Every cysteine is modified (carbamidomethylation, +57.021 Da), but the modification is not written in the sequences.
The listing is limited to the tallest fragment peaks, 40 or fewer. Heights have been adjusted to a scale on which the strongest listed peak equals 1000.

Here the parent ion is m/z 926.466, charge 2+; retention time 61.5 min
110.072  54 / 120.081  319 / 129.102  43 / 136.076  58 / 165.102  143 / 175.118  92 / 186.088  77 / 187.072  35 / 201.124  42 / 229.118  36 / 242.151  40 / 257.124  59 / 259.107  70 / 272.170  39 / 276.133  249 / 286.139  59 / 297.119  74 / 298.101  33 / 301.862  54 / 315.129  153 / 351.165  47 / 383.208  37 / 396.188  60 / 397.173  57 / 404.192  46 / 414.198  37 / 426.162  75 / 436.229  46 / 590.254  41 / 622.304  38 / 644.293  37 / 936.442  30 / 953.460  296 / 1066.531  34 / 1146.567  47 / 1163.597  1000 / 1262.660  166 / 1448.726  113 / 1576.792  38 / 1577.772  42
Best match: FQQGEVPLPSFWGGFR (99%)
Modifications: none; Formula: C89H122N22O22; Monoisotopic mass: 1850.9104 Da; Bonds covered: 8 of 15; Measured neutral mass: 1850.917 Da; Residues the ladder does not order: F1-Q2, G4-E5, P7-L8, P9-F11, G13-F15
Peak labels: 175.118 [y(1)], 436.229 [y(4)], 622.304 [y(5)], 953.460 [y(8)], 1163.597 [y(10)], 1262.660 [y(11)], 1448.726 [y(13)], 1576.792 [y(14)], 276.133 [b(2)], 404.192 [b(3)], 590.254 [b(5)], 936.442 [y(8)-17], 1146.567 [y(10)-17], 259.107 [b(2)-17], 186.088 [QG internal], 187.072 [GE internal], 201.124 [EV-28 internal], 229.118 [EV internal], 257.124 [QQ internal], 286.139 [GEV internal], 297.119 [QGE-18 internal], 315.129 [QGE internal], 414.198 [QGEV internal], 120.081 [immonium F]

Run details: Digestion enzyme: trypsin. How were the spectra acquired? On Q Exactive, using HCD.